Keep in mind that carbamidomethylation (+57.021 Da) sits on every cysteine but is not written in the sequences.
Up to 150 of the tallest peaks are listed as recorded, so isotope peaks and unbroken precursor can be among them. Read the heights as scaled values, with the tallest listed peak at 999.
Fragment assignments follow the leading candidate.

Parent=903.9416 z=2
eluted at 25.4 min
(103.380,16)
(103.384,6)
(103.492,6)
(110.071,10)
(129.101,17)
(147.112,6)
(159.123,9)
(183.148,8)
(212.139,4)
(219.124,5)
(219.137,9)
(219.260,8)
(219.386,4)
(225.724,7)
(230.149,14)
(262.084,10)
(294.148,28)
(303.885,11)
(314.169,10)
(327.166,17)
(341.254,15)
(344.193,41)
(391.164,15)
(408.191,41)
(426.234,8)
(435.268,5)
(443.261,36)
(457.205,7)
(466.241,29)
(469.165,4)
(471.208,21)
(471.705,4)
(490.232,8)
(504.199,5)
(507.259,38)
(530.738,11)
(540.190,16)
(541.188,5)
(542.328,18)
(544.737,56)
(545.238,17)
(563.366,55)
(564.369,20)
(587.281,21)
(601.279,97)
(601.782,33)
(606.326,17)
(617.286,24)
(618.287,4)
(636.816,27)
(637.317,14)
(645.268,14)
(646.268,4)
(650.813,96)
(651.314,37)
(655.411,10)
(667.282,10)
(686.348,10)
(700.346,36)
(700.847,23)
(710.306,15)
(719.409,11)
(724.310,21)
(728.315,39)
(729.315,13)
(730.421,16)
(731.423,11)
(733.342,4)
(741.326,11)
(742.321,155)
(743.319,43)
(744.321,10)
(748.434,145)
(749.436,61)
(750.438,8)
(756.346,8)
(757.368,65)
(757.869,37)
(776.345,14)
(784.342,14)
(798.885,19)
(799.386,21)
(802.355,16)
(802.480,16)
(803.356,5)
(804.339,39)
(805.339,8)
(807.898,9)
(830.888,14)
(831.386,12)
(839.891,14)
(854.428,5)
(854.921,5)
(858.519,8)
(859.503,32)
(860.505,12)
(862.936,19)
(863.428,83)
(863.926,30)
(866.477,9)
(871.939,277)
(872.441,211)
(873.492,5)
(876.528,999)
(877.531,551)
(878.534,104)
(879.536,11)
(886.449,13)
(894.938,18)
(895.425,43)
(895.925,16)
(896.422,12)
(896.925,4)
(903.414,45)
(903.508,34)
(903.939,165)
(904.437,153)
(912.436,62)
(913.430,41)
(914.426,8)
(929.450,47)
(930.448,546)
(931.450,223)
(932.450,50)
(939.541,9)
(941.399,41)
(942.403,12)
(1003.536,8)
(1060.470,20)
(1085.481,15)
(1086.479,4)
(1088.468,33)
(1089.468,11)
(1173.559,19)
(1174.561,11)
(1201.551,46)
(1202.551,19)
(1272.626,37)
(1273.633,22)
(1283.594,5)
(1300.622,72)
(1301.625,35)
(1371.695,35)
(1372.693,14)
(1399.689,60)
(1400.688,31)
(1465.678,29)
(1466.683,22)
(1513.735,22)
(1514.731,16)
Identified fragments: y1 +K = 147.112, y2 +M(+15.99) = 294.148, y3 +N = 408.191, y4 +V = 507.259, y5 +V = 606.326, y6 +L = 719.409, y7 +F = 866.477, y8 +H = 1003.536, b4 = 667.282, b5 +H = 804.339, b6 +H = 941.399, b6^2 = 471.208, b7 +F = 1088.468, b7^2 = 544.737, b8 +L = 1201.551, b8^2 = 601.279, b9 +V = 1300.622, b9^2 = 650.813, b10 +V = 1399.689, b10^2 = 700.346, b11 +N = 1513.735, b11^2 = 757.368, b12^2 +M(+15.99) = 830.888, y1-H2O = 129.101, y2-CH4SO = 230.149, y3-CH4SO = 344.193, y3-NH3 = 391.164, y4-CH4SO = 443.261, y4-NH3 = 490.232, y5-CH4SO = 542.328, y6-CH4SO = 655.411, y7-CH4SO = 802.480, y8-CH4SO = 939.541, b9-NH3 = 1283.594, a5 = 776.345, a7 = 1060.470, a8 = 1173.559, a9 = 1272.626, a10 = 1371.695, precursor-CH4SO^2 = 871.939, precursor-H2O^2 = 894.938, precursor-NH3^2 = 895.425, precursor^2 = 903.939, imm. H = 110.071, b6^2 iso1 = 471.705, b7^2 iso1 = 545.238, b8^2 iso1 = 601.782, b9^2 iso1 = 651.314, b10^2 iso1 = 700.847, b11^2 iso1 = 757.869, b5 iso1 = 805.339, b12^2 iso1 = 831.386, precursor-CH4SO^2 iso1 = 872.441, precursor-NH3^2 iso1 = 895.925, precursor-NH3^2 iso2 = 896.422, precursor-NH3^2 iso3 = 896.925, precursor^2 iso1 = 904.437, b6 iso1 = 942.403, b7 iso1 = 1089.468, a8 iso1 = 1174.561, b8 iso1 = 1202.551, a9 iso1 = 1273.633, b9 iso1 = 1301.625, a10 iso1 = 1372.693, b10 iso1 = 1400.688, b11 iso1 = 1514.731
Suggested sequence: YREW(+31.99)HHFLVVNM(+15.99)K [strong]
Precursor mass error: +0.8 ppm
Matched intensity: 37%
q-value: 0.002
Protein's organism: Homo sapiens

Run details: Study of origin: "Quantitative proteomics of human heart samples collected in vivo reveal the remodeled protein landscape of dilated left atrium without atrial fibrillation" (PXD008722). Species of origin: Homo sapiens. Sample conditions: material: right atrium biopsy; clinical group: mitral valve regurgitation; fraction: 5. The digest was prepared with trypsin. Acquired on Q Exactive with HCD.